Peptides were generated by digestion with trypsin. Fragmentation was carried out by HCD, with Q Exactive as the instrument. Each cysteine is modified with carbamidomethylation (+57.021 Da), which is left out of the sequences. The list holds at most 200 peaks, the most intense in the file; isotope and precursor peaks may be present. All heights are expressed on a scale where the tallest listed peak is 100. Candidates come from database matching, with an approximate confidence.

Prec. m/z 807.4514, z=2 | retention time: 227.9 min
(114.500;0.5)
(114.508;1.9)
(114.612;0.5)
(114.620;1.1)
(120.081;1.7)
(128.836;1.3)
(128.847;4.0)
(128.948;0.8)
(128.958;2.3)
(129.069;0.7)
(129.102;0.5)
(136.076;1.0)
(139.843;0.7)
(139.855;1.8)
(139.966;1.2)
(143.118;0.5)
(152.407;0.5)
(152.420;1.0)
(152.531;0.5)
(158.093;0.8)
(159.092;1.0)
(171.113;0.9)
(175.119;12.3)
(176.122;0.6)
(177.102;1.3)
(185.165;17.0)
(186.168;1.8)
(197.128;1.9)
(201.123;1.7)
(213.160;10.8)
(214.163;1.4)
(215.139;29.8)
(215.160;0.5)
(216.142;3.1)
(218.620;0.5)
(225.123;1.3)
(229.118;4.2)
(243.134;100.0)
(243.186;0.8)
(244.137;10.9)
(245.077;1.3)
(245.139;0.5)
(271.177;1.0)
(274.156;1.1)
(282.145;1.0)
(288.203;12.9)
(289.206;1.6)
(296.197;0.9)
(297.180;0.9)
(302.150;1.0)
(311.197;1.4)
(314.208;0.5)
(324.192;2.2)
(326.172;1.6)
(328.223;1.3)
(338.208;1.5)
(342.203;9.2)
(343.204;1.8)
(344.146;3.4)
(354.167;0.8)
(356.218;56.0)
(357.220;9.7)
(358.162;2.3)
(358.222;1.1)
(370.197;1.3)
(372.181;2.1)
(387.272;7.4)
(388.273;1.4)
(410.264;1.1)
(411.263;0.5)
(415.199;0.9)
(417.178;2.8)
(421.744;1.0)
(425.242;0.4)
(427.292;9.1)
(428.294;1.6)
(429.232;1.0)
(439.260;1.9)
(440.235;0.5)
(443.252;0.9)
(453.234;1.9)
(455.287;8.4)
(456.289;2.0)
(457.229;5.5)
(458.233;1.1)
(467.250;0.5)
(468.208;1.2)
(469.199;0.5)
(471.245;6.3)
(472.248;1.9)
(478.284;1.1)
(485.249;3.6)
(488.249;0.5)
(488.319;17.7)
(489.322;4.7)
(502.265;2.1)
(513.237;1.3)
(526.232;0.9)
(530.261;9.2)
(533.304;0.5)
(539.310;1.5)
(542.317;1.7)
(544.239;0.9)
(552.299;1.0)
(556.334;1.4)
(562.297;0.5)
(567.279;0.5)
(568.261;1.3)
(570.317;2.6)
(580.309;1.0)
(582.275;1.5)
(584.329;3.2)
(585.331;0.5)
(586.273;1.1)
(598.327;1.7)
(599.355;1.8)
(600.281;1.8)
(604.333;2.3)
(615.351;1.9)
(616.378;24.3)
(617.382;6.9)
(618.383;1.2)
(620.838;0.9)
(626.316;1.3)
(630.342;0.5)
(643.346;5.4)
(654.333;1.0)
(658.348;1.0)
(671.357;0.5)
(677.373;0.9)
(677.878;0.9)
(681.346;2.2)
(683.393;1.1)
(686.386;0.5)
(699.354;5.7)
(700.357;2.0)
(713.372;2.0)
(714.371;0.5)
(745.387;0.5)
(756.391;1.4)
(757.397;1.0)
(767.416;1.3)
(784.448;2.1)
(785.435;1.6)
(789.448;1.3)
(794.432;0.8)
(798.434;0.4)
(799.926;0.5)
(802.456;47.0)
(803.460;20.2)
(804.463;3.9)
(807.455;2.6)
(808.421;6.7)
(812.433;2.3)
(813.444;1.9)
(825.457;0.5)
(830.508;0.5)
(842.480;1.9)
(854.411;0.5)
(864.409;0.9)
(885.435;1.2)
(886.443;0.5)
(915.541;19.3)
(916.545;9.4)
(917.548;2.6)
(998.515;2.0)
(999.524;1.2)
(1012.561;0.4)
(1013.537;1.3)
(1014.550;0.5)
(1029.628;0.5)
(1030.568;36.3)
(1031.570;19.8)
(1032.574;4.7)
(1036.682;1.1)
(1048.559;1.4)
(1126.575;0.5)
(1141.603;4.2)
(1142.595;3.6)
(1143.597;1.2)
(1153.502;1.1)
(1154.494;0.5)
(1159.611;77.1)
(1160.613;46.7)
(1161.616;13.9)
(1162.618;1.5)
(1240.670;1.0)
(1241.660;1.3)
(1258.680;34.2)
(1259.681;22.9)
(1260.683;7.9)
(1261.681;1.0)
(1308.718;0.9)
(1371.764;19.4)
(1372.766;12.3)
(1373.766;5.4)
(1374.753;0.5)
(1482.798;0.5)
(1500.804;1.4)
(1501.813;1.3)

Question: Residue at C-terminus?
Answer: Arginine, i.e. R.

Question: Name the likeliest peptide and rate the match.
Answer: LELVEDLWQTVLR
Match confidence: confident
Other contenders: none close

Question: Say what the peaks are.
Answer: y1-NH3 = 158.093 | imm. W = 159.092 | y1 = 175.119 | y1 M+1 = 176.122 | internal LV-CO = 185.165 | internal LV-CO M+1 = 186.168 | internal TV = 201.123 | internal LV = 213.160 | internal LV M+1 = 214.163 | a2 = 215.139 | a2 M+1 = 216.142 | b2-H2O = 225.123 | internal VE = 229.118 | b2 = 243.134 | b2 M+1 = 244.137 | internal ED = 245.077 | b2 M+2 = 245.139 | y2-NH3 = 271.177 | y2 = 288.203 | y2 M+1 = 289.206 | internal TVL-H2O = 296.197 | internal TVL = 314.208 | internal ELV-H2O = 324.192 | a3 = 328.223 | b3-H2O = 338.208 | internal ELV = 342.203 | internal ELV M+1 = 343.204 | internal VED = 344.146 | b3 = 356.218 | b3 M+1 = 357.220 | internal EDL = 358.162 | b3 M+2 = 358.222 | y3 = 387.272 | y3 M+1 = 388.273 | internal DLW = 415.199 | a4 = 427.292 | a4 M+1 = 428.294 | b4 = 455.287 | b4 M+1 = 456.289 | internal LVED = 457.229 | internal LVED M+1 = 458.233 | internal ELVE = 471.245 | internal ELVE M+1 = 472.248 | y4 = 488.319 | y4 M+1 = 489.322 | internal EDLW = 544.239 | a5 = 556.334 | y9²⁺ = 580.309 | b5 = 584.329 | b5 M+1 = 585.331 | y5-NH3 = 599.355 | y5 = 616.378 | y5 M+1 = 617.382 | y5 M+2 = 618.383 | y10-H2O²⁺ = 620.838 | a6 = 671.357 | y11-H2O²⁺ = 677.373 | y11-H2O²⁺ M+1 = 677.878 | b6-H2O = 681.346 | y11²⁺ = 686.386 | b6 = 699.354 | b6 M+1 = 700.357 | y6-H2O = 784.448 | y6-NH3 = 785.435 | b7-H2O = 794.432 | y6 = 802.456 | y6 M+1 = 803.460 | y6 M+2 = 804.463 | b7 = 812.433 | b7 M+1 = 813.444 | y7 = 915.541 | y7 M+1 = 916.545 | y7 M+2 = 917.548 | b8 = 998.515 | b8 M+1 = 999.524 | y8-H2O = 1012.561 | y8-NH3 = 1013.537 | y8 = 1030.568 | y8 M+1 = 1031.570 | y8 M+2 = 1032.574 | b9 = 1126.575 | y9-H2O = 1141.603 | y9 = 1159.611 | y9 M+1 = 1160.613 | y9 M+2 = 1161.616 | y9 M+3 = 1162.618 | y10-H2O = 1240.670 | y10-NH3 = 1241.660 | y10 = 1258.680 | y10 M+1 = 1259.681 | y10 M+2 = 1260.683 | y10 M+3 = 1261.681 | y11 = 1371.764 | y11 M+1 = 1372.766 | y11 M+2 = 1373.766 | y12-H2O = 1482.798 | y12 = 1500.804 | y12 M+1 = 1501.813

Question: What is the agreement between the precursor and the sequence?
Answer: The calculated m/z comes out at 807.4485, for an error of +3.6 ppm.

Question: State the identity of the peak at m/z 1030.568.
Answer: It is y8 at m/z 1030.568: the last 8 residues (DLWQTVLR), charge 1+.